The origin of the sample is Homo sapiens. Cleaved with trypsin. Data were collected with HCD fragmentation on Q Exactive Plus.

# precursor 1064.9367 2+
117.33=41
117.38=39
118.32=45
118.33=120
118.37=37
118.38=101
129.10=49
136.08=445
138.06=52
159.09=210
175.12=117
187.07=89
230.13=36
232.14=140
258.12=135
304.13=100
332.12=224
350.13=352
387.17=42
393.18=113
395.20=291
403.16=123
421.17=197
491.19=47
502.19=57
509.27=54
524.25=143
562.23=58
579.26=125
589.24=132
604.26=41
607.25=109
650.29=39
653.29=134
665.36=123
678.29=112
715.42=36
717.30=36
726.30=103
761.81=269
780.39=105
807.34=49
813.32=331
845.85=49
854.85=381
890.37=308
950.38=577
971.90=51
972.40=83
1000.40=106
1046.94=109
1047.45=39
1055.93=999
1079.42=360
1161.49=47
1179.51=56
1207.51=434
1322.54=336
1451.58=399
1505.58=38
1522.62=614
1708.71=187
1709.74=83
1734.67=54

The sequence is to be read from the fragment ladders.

Precursor neutral mass is 2127.859 Da (m/z 1064.9367, charge state 2+).

Series: y; read from: C-terminus; start: water plus a proton (19.018):
y1 175.12: +156.10 = R
y2 232.14: +57.02 = G
y3 395.20: +163.06 = Y
y4 524.25: +129.05 = E
y5 653.29: +129.04 = E
y6 813.32: +160.03 = C(+57.02)
y7 950.38: +137.06 = H
y8 1079.42: +129.04 = E
y9 1207.51: +128.09 = K
y10 1322.54: +115.03 = D
y11 1451.58: +129.04 = E
y12 1522.62: +71.04 = A
y13 1708.71: +186.09 = W
Remaining mass between the last y ion and MH+: 420.16 = a stretch that the mass alone does not identify

b-ion series, N-terminus onward, starting at 1.007 (a proton):
b(n) 187.07: +186.06 = possibly W, or A + D, or E + G (order not shown)
b(n) 350.13: +163.06 = Y
b(n) 421.17: +71.04 = A
b(n) 607.25: +186.08 = W
b(n) 678.29: +71.04 = A
b(n) 807.34: +129.05 = E
b(n) 1734.67: +927.33 = a stretch that the mass alone does not identify
Step from the final b ion to the whole peptide (MH+ - H2O): 376.19 = a stretch that the mass alone does not identify

That gives {186.06}YAWAEDKEHC(cam)EEYGR; these steps do not settle the rest.

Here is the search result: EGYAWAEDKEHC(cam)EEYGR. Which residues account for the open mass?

- EG: calculated 186.064, observed 186.06
The peptide's calculated mass is 2127.859 Da.

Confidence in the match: near certain
Annotation: 136.08: imm Y | 159.09: imm W | 175.12: y1 | 187.07: b2 | 230.13: int(AW-CO) | 232.14: y2 | 258.12: int(AW) | 332.12: b3-H2O | 350.13: b3 | 387.17: int(WAE) | 393.18: a4 | 395.20: y3 | 403.16: b4-H2O | 421.17: b4 | 502.19: int(WAED) | 524.25: y4 | 579.26: a5 | 589.24: b5-H2O | 604.26: y9^2 | 607.25: b5 | 653.29: y5 | 678.29: b6 | 717.30: y11-H2O^2 | 726.30: y11^2 | 761.81: y12^2 | 807.34: b7 | 813.32: y6 | 845.85: y13-H2O^2 | 854.85: y13^2 | 890.37: y14^2 | 950.38: y7 | 971.90: y15^2 | 972.40: y15^2 M+1 | 1055.93: parent-H2O^2 | 1079.42: y8 | 1161.49: b10-H2O | 1207.51: y9 | 1322.54: y10 | 1451.58: y11 | 1505.58: y12-NH3 | 1522.62: y12 | 1708.71: y13 | 1734.67: b14